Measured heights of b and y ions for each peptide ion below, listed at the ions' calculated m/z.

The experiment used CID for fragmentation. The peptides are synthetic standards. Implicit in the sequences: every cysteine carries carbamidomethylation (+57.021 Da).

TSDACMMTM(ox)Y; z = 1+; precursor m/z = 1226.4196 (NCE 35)
mz = 430.164 | i = 65 | assignment = y(3)
mz = 535.182 | i = 16 | assignment = b(5)
mz = 561.205 | i = 115 | assignment = y(4)
mz = 666.222 | i = 147 | assignment = b(6)
mz = 692.245 | i = 213 | assignment = y(5)
mz = 797.263 | i = 262 | assignment = b(7)
mz = 852.276 | i = 213 | assignment = y(6)
mz = 898.310 | i = 197 | assignment = b(8)
mz = 923.313 | i = 131 | assignment = y(7)
mz = 1038.340 | i = 49 | assignment = y(8)
mz = 1045.346 | i = 999 | assignment = b(9)
mz = 1125.372 | i = 16 | assignment = y(9)

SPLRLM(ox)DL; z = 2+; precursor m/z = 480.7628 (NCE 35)
mz = 185.092 | i = 90 | assignment = b(2)
mz = 247.129 | i = 410 | assignment = y(2)
mz = 298.176 | i = 70 | assignment = b(3)
mz = 332.178 | i = 80 | assignment = y(5)^2
mz = 357.702 | i = 150 | assignment = b(6)^2
mz = 388.720 | i = 40 | assignment = y(6)^2
mz = 394.164 | i = 160 | assignment = y(3)
mz = 415.215 | i = 999 | assignment = b(7)^2
mz = 437.247 | i = 420 | assignment = y(7)^2
mz = 454.277 | i = 320 | assignment = b(4)
mz = 507.248 | i = 170 | assignment = y(4)
mz = 567.361 | i = 230 | assignment = b(5)
mz = 663.349 | i = 220 | assignment = y(5)
mz = 714.397 | i = 749 | assignment = b(6)
mz = 776.433 | i = 270 | assignment = y(6)
mz = 829.424 | i = 210 | assignment = b(7)
mz = 873.486 | i = 10 | assignment = y(7)

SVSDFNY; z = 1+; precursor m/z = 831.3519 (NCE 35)
mz = 274.140 | i = 20 | assignment = b(3)
mz = 296.124 | i = 100 | assignment = y(2)
mz = 389.167 | i = 90 | assignment = b(4)
mz = 443.193 | i = 230 | assignment = y(3)
mz = 536.235 | i = 699 | assignment = b(5)
mz = 558.219 | i = 90 | assignment = y(4)
mz = 645.251 | i = 779 | assignment = y(5)
mz = 650.278 | i = 999 | assignment = b(6)

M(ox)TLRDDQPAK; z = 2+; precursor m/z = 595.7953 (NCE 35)
mz = 218.150 | i = 30 | assignment = y(2)
mz = 315.203 | i = 280 | assignment = y(3)
mz = 374.668 | i = 20 | assignment = b(6)^2
mz = 438.698 | i = 80 | assignment = b(7)^2
mz = 443.261 | i = 310 | assignment = y(4)
mz = 471.754 | i = 10 | assignment = y(8)^2
mz = 487.224 | i = 60 | assignment = b(8)^2
mz = 518.276 | i = 30 | assignment = b(4)
mz = 522.278 | i = 40 | assignment = y(9)^2
mz = 558.288 | i = 290 | assignment = y(5)
mz = 633.302 | i = 290 | assignment = b(5)
mz = 673.315 | i = 30 | assignment = y(6)
mz = 748.329 | i = 999 | assignment = b(6)
mz = 829.416 | i = 10 | assignment = y(7)
mz = 876.388 | i = 569 | assignment = b(7)
mz = 942.500 | i = 20 | assignment = y(8)
mz = 1044.478 | i = 240 | assignment = b(9)

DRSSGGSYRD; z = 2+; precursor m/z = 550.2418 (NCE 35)
mz = 290.146 | i = 10 | assignment = y(2)
mz = 359.167 | i = 20 | assignment = b(3)
mz = 453.209 | i = 20 | assignment = y(3)
mz = 483.723 | i = 230 | assignment = b(9)^2
mz = 492.728 | i = 999 | assignment = y(9)^2
mz = 540.241 | i = 60 | assignment = y(4)
mz = 560.242 | i = 10 | assignment = b(6)
mz = 597.263 | i = 10 | assignment = y(5)
mz = 647.274 | i = 30 | assignment = b(7)
mz = 654.284 | i = 50 | assignment = y(6)
mz = 741.316 | i = 50 | assignment = y(7)
mz = 810.338 | i = 50 | assignment = b(8)
mz = 828.348 | i = 60 | assignment = y(8)

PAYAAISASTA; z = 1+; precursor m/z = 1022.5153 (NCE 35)
mz = 332.160 | i = 55 | assignment = b(3)
mz = 403.198 | i = 110 | assignment = b(4)
mz = 474.235 | i = 506 | assignment = b(5)
mz = 549.288 | i = 55 | assignment = y(6)
mz = 587.319 | i = 999 | assignment = b(6)
mz = 620.325 | i = 68 | assignment = y(7)
mz = 674.351 | i = 520 | assignment = b(7)
mz = 691.362 | i = 41 | assignment = y(8)
mz = 745.388 | i = 848 | assignment = b(8)
mz = 832.420 | i = 876 | assignment = b(9)
mz = 854.425 | i = 68 | assignment = y(9)
mz = 933.468 | i = 356 | assignment = b(10)

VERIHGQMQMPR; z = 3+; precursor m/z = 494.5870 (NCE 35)
mz = 175.119 | i = 30 | assignment = y(1)
mz = 229.118 | i = 30 | assignment = b(2)
mz = 266.139 | i = 20 | assignment = y(4)^2
mz = 272.172 | i = 160 | assignment = y(2)
mz = 318.185 | i = 270 | assignment = b(5)^2
mz = 331.659 | i = 60 | assignment = y(5)^2
mz = 346.696 | i = 170 | assignment = b(6)^2
mz = 385.219 | i = 110 | assignment = b(3)
mz = 395.689 | i = 10 | assignment = y(6)^2
mz = 403.212 | i = 290 | assignment = y(3)
mz = 410.725 | i = 999 | assignment = b(7)^2
mz = 424.199 | i = 50 | assignment = y(7)^2
mz = 476.245 | i = 390 | assignment = b(8)^2
mz = 498.303 | i = 20 | assignment = b(4)
mz = 531.271 | i = 629 | assignment = y(4)
mz = 540.274 | i = 340 | assignment = b(9)^2
mz = 549.271 | i = 50 | assignment = y(9)^2
mz = 605.795 | i = 130 | assignment = b(10)^2
mz = 627.321 | i = 290 | assignment = y(10)^2
mz = 635.362 | i = 500 | assignment = b(5)
mz = 654.321 | i = 10 | assignment = b(11)^2
mz = 662.311 | i = 659 | assignment = y(5)
mz = 692.384 | i = 440 | assignment = b(6)
mz = 790.370 | i = 110 | assignment = y(6)
mz = 820.442 | i = 90 | assignment = b(7)
mz = 847.391 | i = 310 | assignment = y(7)
mz = 951.483 | i = 30 | assignment = b(8)

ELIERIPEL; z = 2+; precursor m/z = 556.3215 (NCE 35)
mz = 243.134 | i = 130 | assignment = b(2)
mz = 261.145 | i = 10 | assignment = y(2)
mz = 356.218 | i = 40 | assignment = b(3)
mz = 358.197 | i = 999 | assignment = y(3)
mz = 426.253 | i = 50 | assignment = b(7)^2
mz = 435.258 | i = 110 | assignment = y(7)^2
mz = 471.281 | i = 90 | assignment = y(4)
mz = 485.261 | i = 20 | assignment = b(4)
mz = 490.774 | i = 160 | assignment = b(8)^2
mz = 491.800 | i = 50 | assignment = y(8)^2
mz = 627.382 | i = 160 | assignment = y(5)
mz = 641.362 | i = 40 | assignment = b(5)
mz = 754.446 | i = 470 | assignment = b(6)
mz = 756.425 | i = 250 | assignment = y(6)
mz = 869.509 | i = 160 | assignment = y(7)
mz = 980.541 | i = 30 | assignment = b(8)

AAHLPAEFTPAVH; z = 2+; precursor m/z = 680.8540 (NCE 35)
mz = 280.140 | i = 227 | assignment = b(3)
mz = 326.182 | i = 136 | assignment = y(3)
mz = 393.224 | i = 272 | assignment = b(4)
mz = 423.235 | i = 91 | assignment = y(4)
mz = 561.314 | i = 91 | assignment = b(6)
mz = 609.817 | i = 227 | assignment = y(11)^2
mz = 671.351 | i = 182 | assignment = y(6)
mz = 938.473 | i = 91 | assignment = b(9)
mz = 968.484 | i = 999 | assignment = y(9)
mz = 1035.526 | i = 182 | assignment = b(10)
mz = 1081.568 | i = 91 | assignment = y(10)
mz = 1205.631 | i = 182 | assignment = b(12)

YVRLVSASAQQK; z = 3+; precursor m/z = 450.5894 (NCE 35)
mz = 263.139 | i = 74 | assignment = b(2)
mz = 281.153 | i = 185 | assignment = y(5)^2
mz = 316.200 | i = 518 | assignment = b(5)^2
mz = 359.716 | i = 296 | assignment = b(6)^2
mz = 395.235 | i = 222 | assignment = b(7)^2
mz = 403.230 | i = 148 | assignment = y(3)
mz = 409.722 | i = 74 | assignment = y(8)^2
mz = 419.240 | i = 296 | assignment = b(3)
mz = 438.751 | i = 999 | assignment = b(8)^2
mz = 466.264 | i = 74 | assignment = y(9)^2
mz = 474.267 | i = 370 | assignment = y(4)
mz = 532.324 | i = 74 | assignment = b(4)
mz = 538.298 | i = 74 | assignment = b(10)^2
mz = 544.315 | i = 518 | assignment = y(10)^2
mz = 561.299 | i = 777 | assignment = y(5)
mz = 593.849 | i = 74 | assignment = y(11)^2
mz = 602.328 | i = 74 | assignment = b(11)^2
mz = 631.393 | i = 296 | assignment = b(5)
mz = 632.336 | i = 259 | assignment = y(6)
mz = 718.425 | i = 148 | assignment = b(6)
mz = 719.368 | i = 333 | assignment = y(7)
mz = 789.462 | i = 111 | assignment = b(7)

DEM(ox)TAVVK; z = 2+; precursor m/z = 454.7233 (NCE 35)
mz = 147.113 | i = 160 | assignment = y(1)
mz = 245.077 | i = 340 | assignment = b(2)
mz = 246.181 | i = 330 | assignment = y(2)
mz = 259.171 | i = 20 | assignment = y(5)^2
mz = 332.689 | i = 70 | assignment = y(6)^2
mz = 345.250 | i = 180 | assignment = y(3)
mz = 392.112 | i = 180 | assignment = b(3)
mz = 397.210 | i = 150 | assignment = y(7)^2
mz = 416.287 | i = 160 | assignment = y(4)
mz = 493.160 | i = 40 | assignment = b(4)
mz = 517.334 | i = 450 | assignment = y(5)
mz = 564.197 | i = 70 | assignment = b(5)
mz = 663.265 | i = 150 | assignment = b(6)
mz = 664.370 | i = 999 | assignment = y(6)
mz = 762.334 | i = 200 | assignment = b(7)
mz = 793.412 | i = 130 | assignment = y(7)

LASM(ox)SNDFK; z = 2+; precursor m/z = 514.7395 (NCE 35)
mz = 185.128 | i = 191 | assignment = b(2)
mz = 272.160 | i = 44 | assignment = b(3)
mz = 294.181 | i = 529 | assignment = y(2)
mz = 409.208 | i = 29 | assignment = y(3)
mz = 419.196 | i = 44 | assignment = b(4)
mz = 422.679 | i = 661 | assignment = y(7)^2
mz = 458.197 | i = 59 | assignment = y(8)^2
mz = 506.228 | i = 632 | assignment = b(5)
mz = 523.251 | i = 44 | assignment = y(4)
mz = 610.283 | i = 235 | assignment = y(5)
mz = 735.298 | i = 397 | assignment = b(7)
mz = 757.319 | i = 103 | assignment = y(6)
mz = 844.351 | i = 999 | assignment = y(7)
mz = 882.366 | i = 44 | assignment = b(8)
mz = 915.388 | i = 118 | assignment = y(8)

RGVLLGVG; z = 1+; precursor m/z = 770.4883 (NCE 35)
mz = 313.198 | i = 100 | assignment = b(3)
mz = 345.213 | i = 60 | assignment = y(4)
mz = 426.282 | i = 330 | assignment = b(4)
mz = 458.297 | i = 30 | assignment = y(5)
mz = 539.366 | i = 400 | assignment = b(5)
mz = 557.366 | i = 30 | assignment = y(6)
mz = 596.388 | i = 539 | assignment = b(6)
mz = 614.387 | i = 130 | assignment = y(7)
mz = 695.456 | i = 999 | assignment = b(7)

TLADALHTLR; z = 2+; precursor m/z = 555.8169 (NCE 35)
mz = 175.119 | i = 30 | assignment = y(1)
mz = 215.139 | i = 200 | assignment = b(2)
mz = 286.176 | i = 50 | assignment = b(3)
mz = 288.203 | i = 60 | assignment = y(2)
mz = 355.719 | i = 60 | assignment = y(6)^2
mz = 389.251 | i = 260 | assignment = y(3)
mz = 401.203 | i = 90 | assignment = b(4)
mz = 413.233 | i = 130 | assignment = y(7)^2
mz = 448.751 | i = 999 | assignment = y(8)^2
mz = 468.761 | i = 10 | assignment = b(9)^2
mz = 472.240 | i = 90 | assignment = b(5)
mz = 505.293 | i = 120 | assignment = y(9)^2
mz = 526.310 | i = 539 | assignment = y(4)
mz = 585.324 | i = 50 | assignment = b(6)
mz = 639.394 | i = 300 | assignment = y(5)
mz = 710.431 | i = 280 | assignment = y(6)
mz = 722.383 | i = 150 | assignment = b(7)
mz = 823.431 | i = 60 | assignment = b(8)
mz = 825.458 | i = 290 | assignment = y(7)
mz = 896.495 | i = 889 | assignment = y(8)
mz = 936.515 | i = 50 | assignment = b(9)